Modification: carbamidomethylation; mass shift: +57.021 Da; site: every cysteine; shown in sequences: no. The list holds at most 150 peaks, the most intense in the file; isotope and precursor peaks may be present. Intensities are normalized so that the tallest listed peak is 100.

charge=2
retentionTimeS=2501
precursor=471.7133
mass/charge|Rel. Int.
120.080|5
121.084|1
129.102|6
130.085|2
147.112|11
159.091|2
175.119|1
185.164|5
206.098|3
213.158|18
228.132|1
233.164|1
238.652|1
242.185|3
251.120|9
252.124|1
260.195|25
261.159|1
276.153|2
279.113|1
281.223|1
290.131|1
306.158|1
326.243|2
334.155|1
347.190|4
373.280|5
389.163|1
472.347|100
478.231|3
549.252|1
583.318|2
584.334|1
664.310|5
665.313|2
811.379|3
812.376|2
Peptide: MFWMAEK
Confidence in the match: high, 99%
Other candidates: n/a
Share of listed intensity explained: 26%
Bonds covered: 6 of 6
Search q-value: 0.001
Order not fixed by the main ion series: none
Annotation:
120.08  Imm-F
121.08  Imm-F isotope
129.10  y1-H2O
130.09  y1-NH3
147.11  y1
159.09  Imm-W
251.12  a2
252.12  a2 isotope
276.15  y2
279.11  b2
347.19  y3
389.16  internal WMA
478.23  y4
664.31  y5
665.31  y5 isotope
811.38  y6
812.38  y6 isotope

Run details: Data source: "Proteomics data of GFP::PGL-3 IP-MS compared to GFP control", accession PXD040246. The sample comes from Caenorhabditis elegans. Conditions of this sample: material: embryos; treatment: heat stress (26 °C); extract: GFP-Trap immunoprecipitation. The proteins were cleaved with trypsin. Spectra from Orbitrap Exploris 480, fragmentation method HCD.